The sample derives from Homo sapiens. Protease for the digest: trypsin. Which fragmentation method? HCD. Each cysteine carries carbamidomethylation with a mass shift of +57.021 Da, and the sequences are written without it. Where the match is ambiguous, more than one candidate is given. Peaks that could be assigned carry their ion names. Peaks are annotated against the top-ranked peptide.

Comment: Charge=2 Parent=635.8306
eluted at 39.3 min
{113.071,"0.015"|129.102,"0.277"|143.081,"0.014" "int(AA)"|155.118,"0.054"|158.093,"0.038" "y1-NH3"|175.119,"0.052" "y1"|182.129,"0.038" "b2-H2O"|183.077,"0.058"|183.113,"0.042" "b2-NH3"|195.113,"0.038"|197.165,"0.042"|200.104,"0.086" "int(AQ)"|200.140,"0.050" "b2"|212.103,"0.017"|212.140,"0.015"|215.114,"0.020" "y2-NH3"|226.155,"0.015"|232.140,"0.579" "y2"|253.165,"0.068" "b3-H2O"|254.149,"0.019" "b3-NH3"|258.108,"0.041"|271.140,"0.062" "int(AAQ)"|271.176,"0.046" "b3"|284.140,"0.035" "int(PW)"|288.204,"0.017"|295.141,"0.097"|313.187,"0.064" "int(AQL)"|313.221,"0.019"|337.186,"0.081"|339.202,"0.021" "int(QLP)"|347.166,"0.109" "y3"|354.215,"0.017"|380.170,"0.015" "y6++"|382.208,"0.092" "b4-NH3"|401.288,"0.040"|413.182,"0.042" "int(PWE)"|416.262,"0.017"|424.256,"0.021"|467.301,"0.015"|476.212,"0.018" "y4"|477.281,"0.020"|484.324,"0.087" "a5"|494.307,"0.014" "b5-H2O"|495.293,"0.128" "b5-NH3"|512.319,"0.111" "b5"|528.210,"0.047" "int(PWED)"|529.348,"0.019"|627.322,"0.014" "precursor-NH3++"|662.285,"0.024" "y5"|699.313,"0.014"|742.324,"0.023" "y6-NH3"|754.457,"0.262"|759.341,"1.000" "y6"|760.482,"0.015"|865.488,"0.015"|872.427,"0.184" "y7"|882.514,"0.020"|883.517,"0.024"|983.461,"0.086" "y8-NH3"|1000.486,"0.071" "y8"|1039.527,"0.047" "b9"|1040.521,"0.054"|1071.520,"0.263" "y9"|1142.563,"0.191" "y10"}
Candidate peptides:
* KAAQLPWEDGR: 99%
Elemental formula: C56H87N17O17; Calculated monoisotopic mass: 1269.6466 Da; Precursor error: +0.0 ppm; Cleavages seen: 10 of 10; Precursor neutral mass: 1269.647 Da; Order not fixed by the main ion series: none